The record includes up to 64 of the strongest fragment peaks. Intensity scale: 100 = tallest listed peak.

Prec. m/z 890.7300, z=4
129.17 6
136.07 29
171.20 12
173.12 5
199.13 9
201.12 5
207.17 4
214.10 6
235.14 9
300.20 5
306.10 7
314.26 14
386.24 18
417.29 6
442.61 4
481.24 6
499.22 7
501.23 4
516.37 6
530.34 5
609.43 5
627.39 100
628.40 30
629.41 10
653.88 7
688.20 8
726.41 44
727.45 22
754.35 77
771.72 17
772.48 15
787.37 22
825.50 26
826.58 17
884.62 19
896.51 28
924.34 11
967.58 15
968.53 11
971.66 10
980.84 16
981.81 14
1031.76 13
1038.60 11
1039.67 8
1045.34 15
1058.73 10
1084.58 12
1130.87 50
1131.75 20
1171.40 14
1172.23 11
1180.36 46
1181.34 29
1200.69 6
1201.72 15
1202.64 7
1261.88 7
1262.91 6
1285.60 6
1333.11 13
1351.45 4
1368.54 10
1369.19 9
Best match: VVTPLHINLSGQKDSGISLENGVYAAAVVPGSPAAK (near certain)
Modifications: none
Formula: C158H259N43O50
Precursor error: -3.8 ppm
Explained intensity: 72%
Bonds covered: 15 of 35
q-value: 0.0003
Source protein: Disks large homolog 5 (Dlg5, E9Q9R9)
Location: 716-751
Protein's organism: Mus musculus
Matched peaks: y4 386.24 | y6 530.34 | y7 627.39 | y7++ 314.26 | y8 726.41 | y9 825.50 | y10 896.51 | y11 967.58 | y12 1038.60 | y13 1201.72 | b2 199.13 | b3 300.20 | b18++ 924.34 | b19++ 980.84 | b20++ 1045.34 | b22++ 1130.87 | b22+++ 754.35 | b23++ 1180.36 | b23+++ 787.37 | b24++ 1261.88 | b26++ 1333.11 | b27++ 1368.54 | y1-H2O 129.17 | y2-NH3 201.12 | y7-H2O 609.43 | b19-H2O++ 971.66 | b23-H2O++ 1171.40 | a2 171.20 | Y immonium 136.07 | y7 isotope 628.40 | y8 isotope 727.45 | y9 isotope 826.58 | y11 isotope 968.53 | y12 isotope 1039.67 | y13 isotope 1202.64

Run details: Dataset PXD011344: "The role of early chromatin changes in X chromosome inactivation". Organism(s): Mus musculus. Sample conditions: strain: TX1072 female embryonic stem cell line or derived clone; material: embryonic stem cell nuclear extract; extract: anti-FLAG immunoprecipitation, on-bead digest. Digestion enzyme: trypsin. The instrument in this experiment was Orbitrap Fusion; ions were fragmented by HCD. Fragment tolerance: 0.5 m/z.